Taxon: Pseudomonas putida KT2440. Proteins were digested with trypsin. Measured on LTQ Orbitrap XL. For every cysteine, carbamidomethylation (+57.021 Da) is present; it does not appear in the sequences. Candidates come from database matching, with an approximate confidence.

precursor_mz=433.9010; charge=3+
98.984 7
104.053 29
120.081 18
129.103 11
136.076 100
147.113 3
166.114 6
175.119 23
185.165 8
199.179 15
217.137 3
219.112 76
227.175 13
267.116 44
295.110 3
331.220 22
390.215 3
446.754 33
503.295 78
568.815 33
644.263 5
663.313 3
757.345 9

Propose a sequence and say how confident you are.
YMLLVFSDRR [confident]

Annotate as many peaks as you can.
136.076 [immonium Y] | 503.295 [y8++] | 267.116 [a2+] | 446.754 [y7++] | 568.815 [y9++] | 104.053 [immonium M] | 175.119 [y1+] | 331.220 [y2+] | 120.081 [immonium F] | 199.179 [int LL-CO] | 227.175 [int LL] | 166.114 [y2++] | 295.110 [b2+] | 390.215 [y6++]

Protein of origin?
Cell shape-determining protein MreC (mreC, Q88PB6), residues 247 to 256.

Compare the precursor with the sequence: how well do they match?
The error is +0.5 ppm, given a calculated m/z of 433.9008.

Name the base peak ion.
m/z 136.076: immonium Y, the immonium ion of tyrosine.

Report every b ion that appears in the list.
b2.